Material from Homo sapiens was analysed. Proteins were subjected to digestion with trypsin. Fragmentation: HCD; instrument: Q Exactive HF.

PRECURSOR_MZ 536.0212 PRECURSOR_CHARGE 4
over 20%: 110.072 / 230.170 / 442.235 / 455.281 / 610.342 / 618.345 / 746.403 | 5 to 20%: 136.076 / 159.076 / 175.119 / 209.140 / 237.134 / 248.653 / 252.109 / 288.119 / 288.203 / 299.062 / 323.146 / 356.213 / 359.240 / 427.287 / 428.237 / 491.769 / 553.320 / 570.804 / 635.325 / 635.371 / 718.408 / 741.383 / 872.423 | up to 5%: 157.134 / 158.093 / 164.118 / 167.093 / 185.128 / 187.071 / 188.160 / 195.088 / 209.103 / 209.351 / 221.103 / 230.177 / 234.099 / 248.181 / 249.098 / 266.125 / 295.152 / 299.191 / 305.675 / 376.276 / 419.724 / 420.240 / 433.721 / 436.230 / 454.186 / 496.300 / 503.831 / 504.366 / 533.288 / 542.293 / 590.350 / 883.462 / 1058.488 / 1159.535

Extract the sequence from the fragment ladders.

A precursor at m/z 536.0212 with charge 4+ means a neutral mass of 2140.056 Da.

y ions in order from the C-terminus, measured from water plus a proton (19.018):
y1 175.119: +156.101 = R
y2 288.203: +113.084 = L/I
y3 359.240: +71.037 = A
y4 496.300: +137.060 = H
y5 553.320: +57.020 = G
y6 610.342: +57.022 = G
y7 741.383: +131.041 = M
y8 872.423: +131.040 = M
y ion 1058.488: +186.065 = maybe W, or A + D, or E + G; order not shown
y ion 1159.535: +101.047 = T
Subtracting the last y ion from MH+: 981.53 = a gap (residues unknown)

b ladder as read from the N-terminus, with a proton (1.007) as the base:
b1 299.191: +298.184 = S(-18.01) with the terminal +229.16
b2 356.213: +57.022 = G
b3 455.281: +99.068 = V
b4 618.345: +163.064 = Y
b5 746.403: +128.058 = Q
b6 883.462: +137.059 = H

Between the cleavages of b 883.462 and y 1159.535, by the precursor mass: 99.07 = V

Reading, N- to C-terminus: [TMT6plex]-S[Dehydrated]GVYQHVT<gap 186.065>MMGGHALR (unresolved stretches are given as masses). L = Leu or Ile.

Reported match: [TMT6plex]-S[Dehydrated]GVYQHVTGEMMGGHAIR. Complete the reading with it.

The gap of 186.065 is GE, calculated 186.064.
The peptide's calculated mass is 2140.051 Da.

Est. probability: 0.90
Annotated peaks: immonium H = 110.072, b5 = 746.403, b3 = 455.281, y6 = 610.342, intact tag = 230.170, b4 = 618.345, b6^2+ = 442.235, immonium Y = 136.076, y1 = 175.119, y3 = 359.240, y7 = 741.383, b2 = 356.213, a3 = 427.287, internal TGE = 288.119, internal GGHA = 323.146, internal GGH = 252.109, internal HV-CO = 209.140, internal TG = 159.076, y5 = 553.320, b9^2+ = 570.804, y8 = 872.423, y4^2+ = 248.653, internal HV = 237.134, a5 = 718.408, b7^2+ = 491.769, y2 = 288.203, b10^2+ = 635.325, a4 = 590.350, y10 = 1058.488, b1 = 299.191, y4 = 496.300, internal HA = 209.103, internal GE = 187.071, b6 = 883.462, internal AI-CO = 157.134, y6^2+ = 305.675, internal QH = 266.125, y11 = 1159.535, y1-NH3 = 158.093, internal GH-CO = 167.093, b6-NH3^2+ = 433.721, internal GH = 195.088, b8-H2O^2+ = 533.288, b8^2+ = 542.293, internal AI = 185.128